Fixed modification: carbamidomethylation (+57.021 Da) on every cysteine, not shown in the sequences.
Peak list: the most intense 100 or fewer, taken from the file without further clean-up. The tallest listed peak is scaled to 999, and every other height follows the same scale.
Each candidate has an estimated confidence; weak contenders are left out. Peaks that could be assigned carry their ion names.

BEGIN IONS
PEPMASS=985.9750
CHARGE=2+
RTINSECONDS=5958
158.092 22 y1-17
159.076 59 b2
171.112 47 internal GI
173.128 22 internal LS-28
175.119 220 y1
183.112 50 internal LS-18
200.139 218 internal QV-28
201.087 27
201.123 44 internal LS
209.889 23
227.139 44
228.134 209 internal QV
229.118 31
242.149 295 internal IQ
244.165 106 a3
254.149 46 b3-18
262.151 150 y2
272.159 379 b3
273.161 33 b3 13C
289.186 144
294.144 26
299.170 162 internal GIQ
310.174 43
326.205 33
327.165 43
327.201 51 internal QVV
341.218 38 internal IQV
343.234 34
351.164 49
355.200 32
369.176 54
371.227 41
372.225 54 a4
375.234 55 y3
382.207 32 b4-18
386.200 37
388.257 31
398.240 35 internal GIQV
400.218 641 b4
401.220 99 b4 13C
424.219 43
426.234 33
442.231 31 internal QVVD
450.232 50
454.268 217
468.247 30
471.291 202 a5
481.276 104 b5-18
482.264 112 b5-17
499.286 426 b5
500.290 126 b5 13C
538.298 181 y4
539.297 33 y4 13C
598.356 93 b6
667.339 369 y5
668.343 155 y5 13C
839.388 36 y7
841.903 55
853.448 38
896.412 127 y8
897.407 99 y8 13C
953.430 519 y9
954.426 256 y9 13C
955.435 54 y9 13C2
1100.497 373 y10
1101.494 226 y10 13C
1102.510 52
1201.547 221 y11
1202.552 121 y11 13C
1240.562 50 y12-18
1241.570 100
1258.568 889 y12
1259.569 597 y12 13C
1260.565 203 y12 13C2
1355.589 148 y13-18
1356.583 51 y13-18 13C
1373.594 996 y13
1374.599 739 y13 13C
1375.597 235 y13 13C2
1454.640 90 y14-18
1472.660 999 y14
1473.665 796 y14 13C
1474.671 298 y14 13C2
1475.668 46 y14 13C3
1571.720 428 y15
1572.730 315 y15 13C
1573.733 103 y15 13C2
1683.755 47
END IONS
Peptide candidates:
1) TGIQVVDGTFGGGDEYLSR, 99%
Elemental formula: C85H131N23O31
Error: -1.4 ppm
Intensity explained: 91%
Bond coverage: 16 of 18
Species: Ruegeria pomeroyi
Observed mass: 1969.935 Da

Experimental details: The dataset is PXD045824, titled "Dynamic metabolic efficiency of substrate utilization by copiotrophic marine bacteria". Organisms in this study: Alteromonas macleodii and Ruegeria pomeroyi DSS-3. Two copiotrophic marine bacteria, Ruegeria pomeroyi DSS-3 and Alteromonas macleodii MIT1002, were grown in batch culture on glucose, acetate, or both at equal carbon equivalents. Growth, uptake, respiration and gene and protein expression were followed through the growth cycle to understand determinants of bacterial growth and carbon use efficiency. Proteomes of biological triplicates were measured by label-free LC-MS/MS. Experimental condition: strain: DSS-3; material: cells; medium: acetate. The peptides result from digestion with trypsin. Data were collected on Orbitrap Fusion.